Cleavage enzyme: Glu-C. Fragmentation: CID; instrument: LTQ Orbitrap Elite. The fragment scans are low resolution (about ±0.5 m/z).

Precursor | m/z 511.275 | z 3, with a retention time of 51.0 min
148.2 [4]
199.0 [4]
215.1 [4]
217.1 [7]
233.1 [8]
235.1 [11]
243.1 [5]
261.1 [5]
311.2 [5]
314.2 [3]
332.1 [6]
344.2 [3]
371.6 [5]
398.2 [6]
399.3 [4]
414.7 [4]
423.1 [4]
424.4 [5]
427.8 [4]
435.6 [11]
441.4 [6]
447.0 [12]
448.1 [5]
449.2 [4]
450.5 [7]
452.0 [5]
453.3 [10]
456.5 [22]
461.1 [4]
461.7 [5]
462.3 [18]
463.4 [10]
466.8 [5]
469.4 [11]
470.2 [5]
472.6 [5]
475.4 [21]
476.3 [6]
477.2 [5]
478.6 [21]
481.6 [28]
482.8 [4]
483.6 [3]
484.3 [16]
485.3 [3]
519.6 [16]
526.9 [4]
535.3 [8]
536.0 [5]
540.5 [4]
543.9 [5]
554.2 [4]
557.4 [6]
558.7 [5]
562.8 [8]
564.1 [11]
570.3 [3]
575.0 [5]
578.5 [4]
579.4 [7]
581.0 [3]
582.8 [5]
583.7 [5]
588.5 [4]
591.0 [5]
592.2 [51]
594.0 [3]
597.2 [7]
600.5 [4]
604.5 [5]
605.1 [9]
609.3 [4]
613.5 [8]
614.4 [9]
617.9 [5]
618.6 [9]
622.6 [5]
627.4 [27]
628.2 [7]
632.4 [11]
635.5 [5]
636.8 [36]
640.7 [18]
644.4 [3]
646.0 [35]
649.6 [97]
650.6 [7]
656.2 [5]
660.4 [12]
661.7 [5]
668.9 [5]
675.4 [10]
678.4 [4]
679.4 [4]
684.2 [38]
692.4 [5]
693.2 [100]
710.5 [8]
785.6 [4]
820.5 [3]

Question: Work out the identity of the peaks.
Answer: 148.2: y1, 235.1: y2, 447.0: y8++, 636.8: y11++, 398.2: b3, 435.6: b7++, 592.2: b10++, 649.6: b11++, 684.2: b12-H2O++ or y12-H2O++, 693.2: y12++ or b12++

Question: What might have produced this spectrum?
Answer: FLHKNTKSLLDSE - 0.99

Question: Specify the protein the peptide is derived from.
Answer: Glutamate synthase [NADH] (glt1, Q9C102), residues 1874 to 1886.

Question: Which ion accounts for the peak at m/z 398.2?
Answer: At m/z 398.2 the ion is b3, which denotes the first 3 residues (FLH), charge 1+.